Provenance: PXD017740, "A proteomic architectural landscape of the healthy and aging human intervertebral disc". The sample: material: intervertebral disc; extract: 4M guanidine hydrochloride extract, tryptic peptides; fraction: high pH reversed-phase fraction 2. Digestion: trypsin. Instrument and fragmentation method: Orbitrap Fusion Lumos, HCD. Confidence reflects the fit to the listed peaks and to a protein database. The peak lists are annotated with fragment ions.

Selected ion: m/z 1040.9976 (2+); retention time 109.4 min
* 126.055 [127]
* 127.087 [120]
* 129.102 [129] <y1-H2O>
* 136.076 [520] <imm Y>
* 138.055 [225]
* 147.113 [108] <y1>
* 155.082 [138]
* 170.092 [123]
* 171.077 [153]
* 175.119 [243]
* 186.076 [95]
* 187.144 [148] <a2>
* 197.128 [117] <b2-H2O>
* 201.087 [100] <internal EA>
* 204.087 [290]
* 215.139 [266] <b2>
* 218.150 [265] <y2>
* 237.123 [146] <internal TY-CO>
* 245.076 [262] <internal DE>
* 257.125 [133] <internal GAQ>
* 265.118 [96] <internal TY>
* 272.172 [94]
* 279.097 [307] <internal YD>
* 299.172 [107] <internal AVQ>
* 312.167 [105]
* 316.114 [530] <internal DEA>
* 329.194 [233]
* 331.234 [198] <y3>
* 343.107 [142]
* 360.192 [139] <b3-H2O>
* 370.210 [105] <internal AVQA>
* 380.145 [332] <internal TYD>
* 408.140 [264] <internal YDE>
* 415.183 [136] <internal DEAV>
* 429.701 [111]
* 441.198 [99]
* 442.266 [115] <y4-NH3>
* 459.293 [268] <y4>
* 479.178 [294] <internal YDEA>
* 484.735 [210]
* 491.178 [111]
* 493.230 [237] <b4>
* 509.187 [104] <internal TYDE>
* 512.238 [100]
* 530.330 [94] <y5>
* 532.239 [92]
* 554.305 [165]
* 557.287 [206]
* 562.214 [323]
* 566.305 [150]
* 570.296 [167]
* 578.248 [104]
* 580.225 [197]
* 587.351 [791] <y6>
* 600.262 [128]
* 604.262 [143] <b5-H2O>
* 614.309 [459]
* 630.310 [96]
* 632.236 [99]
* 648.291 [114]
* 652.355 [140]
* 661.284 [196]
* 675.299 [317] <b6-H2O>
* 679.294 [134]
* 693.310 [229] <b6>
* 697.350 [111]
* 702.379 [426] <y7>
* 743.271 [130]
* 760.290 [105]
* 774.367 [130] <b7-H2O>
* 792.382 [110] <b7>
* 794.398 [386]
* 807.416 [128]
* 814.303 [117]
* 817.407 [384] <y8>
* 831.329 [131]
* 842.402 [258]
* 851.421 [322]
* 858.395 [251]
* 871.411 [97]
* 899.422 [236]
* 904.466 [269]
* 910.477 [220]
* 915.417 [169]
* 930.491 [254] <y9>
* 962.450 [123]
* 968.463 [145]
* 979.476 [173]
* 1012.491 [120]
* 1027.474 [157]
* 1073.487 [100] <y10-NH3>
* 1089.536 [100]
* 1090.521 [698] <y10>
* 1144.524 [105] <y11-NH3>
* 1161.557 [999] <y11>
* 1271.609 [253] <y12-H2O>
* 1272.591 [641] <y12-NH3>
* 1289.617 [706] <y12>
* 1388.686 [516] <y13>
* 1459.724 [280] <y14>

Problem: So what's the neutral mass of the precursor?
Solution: Result 2079.981 Da; calc: (m/z − 1.00728) × 2.

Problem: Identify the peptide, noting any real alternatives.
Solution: LTYDEAVQAC[+57.0215]LN[+0.9840]DGAQIAK, probability 0.99

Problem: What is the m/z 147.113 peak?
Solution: For m/z 147.113, the assignment is y1: the last residue (K), charge 1+.

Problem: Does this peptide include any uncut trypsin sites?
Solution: It has none.

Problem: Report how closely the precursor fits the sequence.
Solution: By calculation the m/z is 1040.9964, which means an error of +1.1 ppm.

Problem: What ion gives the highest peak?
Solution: That's y11 at m/z 1161.557, in other words the last 11 residues (ACLNDGAQIAK), charge 1+.